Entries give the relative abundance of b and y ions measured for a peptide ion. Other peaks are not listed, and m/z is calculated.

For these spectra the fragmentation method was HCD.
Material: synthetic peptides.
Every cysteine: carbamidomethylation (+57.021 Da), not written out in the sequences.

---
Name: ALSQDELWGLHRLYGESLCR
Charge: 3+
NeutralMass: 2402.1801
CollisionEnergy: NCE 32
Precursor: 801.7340
mzs: [175.119, 185.128, 272.160, 515.246, 535.266, 577.293, 644.289, 645.822, 702.364, 703.862, 721.330, 730.875, 823.915, 880.457, 884.393, 944.978, 997.477, 1002.491, 1066.521, 1110.037]
intensities: [0.114, 0.380, 0.076, 0.025, 0.114, 0.203, 0.025, 0.316, 0.114, 0.038, 0.177, 0.886, 1.000, 0.570, 0.101, 0.468, 0.089, 0.747, 0.279, 0.937]
annotation: ["y1+", "b2+", "b3+", "b5+", "y4+", "y9++", "b6+", "y10++", "y11++", "b12++", "y6+", "y12++", "y13++", "y14++", "y7+", "y15++", "y8+", "y16++", "y17++", "y18++"]

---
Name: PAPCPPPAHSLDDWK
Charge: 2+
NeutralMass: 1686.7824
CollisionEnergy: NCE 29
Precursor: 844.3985
mzs: [147.113, 169.097, 266.150, 333.192, 426.181, 448.219, 523.233, 534.759, 563.246, 583.285, 631.812, 678.306, 711.827, 760.354, 763.362, 795.872, 900.421, 1068.511, 1165.564, 1262.616, 1355.605, 1422.647, 1519.700]
intensities: [0.040, 0.080, 0.040, 0.210, 0.150, 0.050, 0.050, 0.040, 0.010, 0.140, 1.000, 0.020, 0.090, 0.690, 0.040, 0.120, 0.050, 0.100, 0.200, 0.810, 0.040, 0.040, 0.040]
annotation: ["y1+", "b2+", "b3+", "y2+", "b4+", "y3+", "b5+", "y9++", "y4+", "y10++", "y11++", "b13++", "y12++", "y13++", "y6+", "y14++", "y7+", "y9+", "y10+", "y11+", "b13+", "y12+", "y13+"]

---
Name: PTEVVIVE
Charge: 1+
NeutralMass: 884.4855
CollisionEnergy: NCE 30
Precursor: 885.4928
mzs: [199.108, 247.129, 328.150, 427.219, 526.287, 639.371, 738.440]
intensities: [0.080, 0.050, 0.450, 1.000, 0.840, 0.330, 0.040]
annotation: ["b2+", "y2+", "b3+", "b4+", "b5+", "b6+", "b7+"]

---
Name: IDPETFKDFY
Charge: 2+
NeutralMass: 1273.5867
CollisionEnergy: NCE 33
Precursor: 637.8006
mzs: [182.081, 229.118, 329.150, 475.219, 523.745, 572.271, 719.340, 820.388, 946.452, 949.430, 1046.483, 1093.520]
intensities: [0.400, 0.230, 0.120, 0.120, 1.000, 0.230, 0.210, 0.440, 0.040, 0.210, 0.250, 0.030]
annotation: ["y1+", "b2+", "y2+", "y7++", "y8++", "y4+", "y5+", "y6+", "b8+", "y7+", "y8+", "b9+"]

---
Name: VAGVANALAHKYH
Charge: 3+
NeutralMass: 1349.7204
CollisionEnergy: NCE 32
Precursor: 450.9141
mzs: [156.077, 171.113, 228.134, 292.651, 319.140, 328.169, 384.711, 420.230, 447.235, 477.251, 512.770, 562.304, 583.320, 584.294, 590.815, 626.333, 655.331, 768.415, 839.452, 953.495, 1024.532]
intensities: [1.000, 0.750, 0.660, 0.020, 0.370, 0.040, 0.060, 0.130, 0.330, 0.330, 0.930, 0.160, 0.040, 0.390, 0.910, 0.700, 0.690, 0.430, 0.330, 0.240, 0.290]
annotation: ["y1+", "b2+", "b3+", "y4++", "y2+", "y5++", "y6++", "y7++", "y3+", "y8++", "y9++", "y10++", "b7+", "y4+", "y11++", "y12++", "y5+", "y6+", "y7+", "y8+", "y9+"]

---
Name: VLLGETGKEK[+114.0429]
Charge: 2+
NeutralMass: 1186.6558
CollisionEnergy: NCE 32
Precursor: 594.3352
mzs: [213.160, 326.244, 383.265, 431.717, 488.259, 518.293, 544.801, 575.315, 676.362, 805.405, 862.427, 975.511, 1088.595]
intensities: [0.770, 0.040, 0.020, 0.020, 0.170, 0.050, 0.040, 0.190, 0.340, 0.160, 1.000, 0.890, 0.070]
annotation: ["b2+", "b3+", "b4+", "y7++", "y8++", "y3+", "y9++", "y4+", "y5+", "y6+", "y7+", "y8+", "y9+"]

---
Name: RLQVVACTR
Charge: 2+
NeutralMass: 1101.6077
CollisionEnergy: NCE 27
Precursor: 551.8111
mzs: [175.119, 276.167, 334.216, 398.251, 436.197, 497.319, 507.234, 596.388, 606.303, 667.425, 705.371, 827.456, 928.503, 946.514]
intensities: [1.000, 0.140, 0.110, 0.110, 0.080, 0.270, 0.160, 0.730, 0.230, 0.810, 0.250, 0.430, 0.470, 0.910]
annotation: ["y1+", "y2+", "b6++", "b3+", "y3+", "b4+", "y4+", "b5+", "y5+", "b6+", "y6+", "b7+", "b8+", "y8+"]

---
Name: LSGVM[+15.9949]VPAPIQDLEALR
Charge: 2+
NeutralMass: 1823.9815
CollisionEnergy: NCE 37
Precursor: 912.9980
mzs: [175.119, 201.123, 258.145, 288.203, 357.213, 359.240, 488.283, 504.249, 527.798, 601.367, 716.394, 844.452, 957.536, 1054.589, 1125.626, 1222.679, 1321.747, 1468.783]
intensities: [0.060, 0.030, 0.050, 0.020, 0.060, 0.080, 0.020, 0.060, 0.030, 0.220, 0.040, 0.050, 0.020, 0.170, 0.060, 1.000, 0.090, 0.010]
annotation: ["y1+", "b2+", "b3+", "y2+", "b4+", "y3+", "y4+", "b5+", "y9++", "y5+", "y6+", "y7+", "y8+", "y9+", "y10+", "y11+", "y12+", "y13+"]

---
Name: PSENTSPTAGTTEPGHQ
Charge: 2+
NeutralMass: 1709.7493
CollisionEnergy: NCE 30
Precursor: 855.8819
mzs: [185.092, 284.135, 314.135, 428.178, 438.210, 529.225, 567.252, 616.257, 769.348, 782.847, 826.369, 897.406, 1095.506, 1182.539, 1397.629]
intensities: [0.120, 0.240, 0.170, 0.210, 1.000, 0.120, 0.130, 0.180, 0.120, 0.130, 0.240, 0.170, 0.870, 0.320, 0.140]
annotation: ["b2+", "y2+", "b3+", "b4+", "y4+", "b5+", "y5+", "b6+", "y7+", "b16++", "y8+", "y9+", "y11+", "y12+", "y14+"]

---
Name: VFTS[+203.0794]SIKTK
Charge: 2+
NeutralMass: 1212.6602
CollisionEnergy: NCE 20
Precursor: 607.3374
mzs: [147.113, 247.144, 248.160, 376.255, 484.269, 557.803, 576.372, 866.483, 967.531, 1067.562]
intensities: [0.080, 0.830, 0.320, 0.110, 0.400, 0.430, 0.110, 0.160, 1.000, 0.130]
annotation: ["y1+", "b2+", "y2+", "y3+", "y7++", "y8++", "y5+", "y6+", "y7+", "b8+"]

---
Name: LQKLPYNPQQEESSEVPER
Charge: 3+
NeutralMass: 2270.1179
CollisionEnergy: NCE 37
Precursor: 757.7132
mzs: [175.119, 242.150, 304.162, 370.245, 401.214, 429.248, 477.774, 483.329, 500.283, 580.382, 629.325, 707.826, 716.357, 743.445, 803.389, 857.488, 932.432, 1061.475, 1189.533, 1317.592, 1414.645, 1528.687, 1691.751]
intensities: [0.480, 0.520, 0.030, 0.210, 1.000, 0.020, 0.030, 0.630, 0.660, 0.030, 0.190, 0.070, 0.340, 0.040, 0.770, 0.070, 0.560, 0.620, 0.480, 0.080, 0.250, 0.030, 0.030]
annotation: ["y1+", "b2+", "y2+", "b3+", "y3+", "b7++", "b8++", "b4+", "y4+", "b5+", "y5+", "y12++", "y6+", "b6+", "y7+", "b7+", "y8+", "y9+", "y10+", "y11+", "y12+", "y13+", "y14+"]

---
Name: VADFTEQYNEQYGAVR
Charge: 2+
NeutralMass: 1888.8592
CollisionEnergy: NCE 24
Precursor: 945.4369
mzs: [171.113, 175.119, 274.187, 286.140, 345.224, 402.246, 433.208, 534.256, 565.309, 614.291, 663.298, 678.813, 693.368, 729.336, 791.357, 802.871, 822.410, 860.384, 895.903, 936.453, 954.420, 1068.463, 1099.517, 1197.506, 1227.575, 1325.564, 1356.618, 1457.666, 1488.628, 1545.649, 1604.734, 1616.686, 1719.761]
intensities: [0.080, 0.240, 0.220, 0.460, 0.090, 0.540, 0.120, 0.180, 0.410, 0.020, 0.170, 0.030, 0.300, 0.070, 0.250, 0.090, 0.270, 0.070, 0.030, 1.000, 0.170, 0.050, 0.910, 0.090, 0.790, 0.070, 0.610, 0.490, 0.060, 0.020, 0.050, 0.040, 0.040]
annotation: ["b2+", "y1+", "y2+", "b3+", "y3+", "y4+", "b4+", "b5+", "y5+", "y10++", "b6+", "y11++", "y6+", "y12++", "b7+", "y13++", "y7+", "y14++", "y15++", "y8+", "b8+", "b9+", "y9+", "b10+", "y10+", "b11+", "y11+", "y12+", "b12+", "b13+", "y13+", "b14+", "y14+"]

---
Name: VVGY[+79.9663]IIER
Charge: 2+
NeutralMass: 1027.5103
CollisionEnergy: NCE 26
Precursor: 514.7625
mzs: [175.119, 199.144, 256.166, 304.162, 415.694, 417.246, 465.228, 499.195, 530.330, 773.359, 830.381, 929.449]
intensities: [0.030, 0.190, 0.010, 0.030, 0.050, 0.020, 0.170, 0.010, 0.040, 0.040, 1.000, 0.100]
annotation: ["y1+", "b2+", "b3+", "y2+", "y6++", "y3+", "y7++", "b4+", "y4+", "y5+", "y6+", "y7+"]

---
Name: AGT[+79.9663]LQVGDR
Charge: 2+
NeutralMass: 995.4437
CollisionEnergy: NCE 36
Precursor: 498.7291
mzs: [129.066, 175.119, 287.651, 290.146, 310.080, 344.193, 347.167, 446.236, 574.294, 687.378]
intensities: [0.060, 0.350, 0.010, 0.030, 0.130, 0.030, 0.520, 0.880, 1.000, 0.400]
annotation: ["b2+", "y1+", "y5++", "y2+", "b3+", "y6++", "y3+", "y4+", "y5+", "y6+"]